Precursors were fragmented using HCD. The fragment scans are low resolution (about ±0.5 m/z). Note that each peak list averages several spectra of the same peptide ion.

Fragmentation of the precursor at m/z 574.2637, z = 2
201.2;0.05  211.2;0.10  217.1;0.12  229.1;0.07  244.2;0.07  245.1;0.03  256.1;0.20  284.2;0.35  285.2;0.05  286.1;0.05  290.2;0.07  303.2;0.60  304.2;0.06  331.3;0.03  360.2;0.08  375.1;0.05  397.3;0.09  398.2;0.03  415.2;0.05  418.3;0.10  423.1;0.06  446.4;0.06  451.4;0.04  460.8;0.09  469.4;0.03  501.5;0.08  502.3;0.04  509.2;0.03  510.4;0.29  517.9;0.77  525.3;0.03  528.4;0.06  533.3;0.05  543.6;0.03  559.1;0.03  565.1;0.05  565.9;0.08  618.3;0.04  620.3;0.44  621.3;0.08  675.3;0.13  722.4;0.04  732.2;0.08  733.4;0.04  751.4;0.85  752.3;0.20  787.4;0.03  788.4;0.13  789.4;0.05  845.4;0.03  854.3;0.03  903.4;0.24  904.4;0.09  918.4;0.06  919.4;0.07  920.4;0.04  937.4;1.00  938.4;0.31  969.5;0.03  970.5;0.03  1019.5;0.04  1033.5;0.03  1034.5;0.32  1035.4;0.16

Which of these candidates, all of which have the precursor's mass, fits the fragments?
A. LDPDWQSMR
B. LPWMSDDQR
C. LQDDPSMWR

Candidate B, LPWMSDDQR. Matching b and y ions: 4 for A, 13 for B and 4 for C.

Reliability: very strong
Ions assigned: b2 = 211.2, y2 = 303.2, b3 = 397.3, b3 iso1 = 398.2, y3 = 418.3, y7(2+) = 469.4, b4-H2O = 510.4, y8(2+) = 517.9, b4 = 528.4, y4 = 533.3, y5 = 620.3, y5 iso1 = 621.3, y6 = 751.4, y6 iso1 = 752.3, b7 = 845.4, y7-H2O = 919.4, y7 = 937.4, y7 iso1 = 938.4, y8 = 1034.5, y8 iso1 = 1035.4